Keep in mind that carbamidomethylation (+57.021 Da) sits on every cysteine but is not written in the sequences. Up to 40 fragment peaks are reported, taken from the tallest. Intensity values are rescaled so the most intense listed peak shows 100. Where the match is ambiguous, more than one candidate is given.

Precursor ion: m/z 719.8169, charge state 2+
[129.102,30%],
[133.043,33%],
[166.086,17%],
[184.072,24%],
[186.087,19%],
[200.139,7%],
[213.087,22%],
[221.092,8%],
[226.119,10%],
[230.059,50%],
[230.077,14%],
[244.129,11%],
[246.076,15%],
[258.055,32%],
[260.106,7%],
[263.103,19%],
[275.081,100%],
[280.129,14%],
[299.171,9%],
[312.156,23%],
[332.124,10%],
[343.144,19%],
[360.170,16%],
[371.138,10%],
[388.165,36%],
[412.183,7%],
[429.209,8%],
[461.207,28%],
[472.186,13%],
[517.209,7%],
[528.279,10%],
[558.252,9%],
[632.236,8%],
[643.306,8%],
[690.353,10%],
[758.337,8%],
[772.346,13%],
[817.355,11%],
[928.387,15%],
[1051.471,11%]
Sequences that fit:
#1 CNIEDKGQVDNF (confidence 99%)
Modifications: only the fixed ones; Monoisotopic mass: 1437.6194 Da; Matched intensity: 53%; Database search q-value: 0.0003; Protein match: non-specific serine/threonine protein kinase (C08F8.6, Q17825); Position in protein: 74-85; Taxon: Caenorhabditis elegans; Measured neutral mass: 1437.619 Da; Order taken from the database: C1-N2, K6-G7, Q8-D10
Ions assigned:
[129.102,30%] (unassigned),
[133.043,33%] (a1),
[166.086,17%] (y1),
[184.072,24%] (unassigned),
[186.087,19%] (internal-GQ),
[200.139,7%] (unassigned),
[213.087,22%] (unassigned),
[221.092,8%] (unassigned),
[226.119,10%] (unassigned),
[230.059,50%] (unassigned),
[230.077,14%] (internal-DN),
[244.129,11%] (internal-DK),
[246.076,15%] (unassigned),
[258.055,32%] (b2-NH3),
[260.106,7%] (unassigned),
[263.103,19%] (y2-NH3),
[275.081,100%] (b2),
[280.129,14%] (y2),
[299.171,9%] (unassigned),
[312.156,23%] (unassigned),
[332.124,10%] (unassigned),
[343.144,19%] (unassigned),
[360.170,16%] (a3),
[371.138,10%] (b3-NH3),
[388.165,36%] (b3),
[412.183,7%] (unassigned),
[429.209,8%] (internal-DKGQ),
[461.207,28%] (unassigned),
[472.186,13%] (unassigned),
[517.209,7%] (b4),
[528.279,10%] (unassigned),
[558.252,9%] (unassigned),
[632.236,8%] (b5),
[643.306,8%] (unassigned),
[690.353,10%] (unassigned),
[758.337,8%] (unassigned),
[772.346,13%] (unassigned),
[817.355,11%] (b7),
[928.387,15%] (b8-NH3),
[1051.471,11%] (y9)

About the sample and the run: Material from Caenorhabditis elegans was analysed. Experimental condition: strain: syp-4::ha(ie29); gfp::cosa-1(meIs8); genotype: HA-tagged SYP-4, GFP-tagged COSA-1; material: meiotic nuclei from germline; time: young adult (48 hours after L1); medium: peptone-enriched nematode growth medium with E. coli OP50; treatment: bait: anti-HA antibody (SYP-4::HA); extract: anti-HA immunoprecipitation, in-gel digestion. Digestion: chymotrypsin.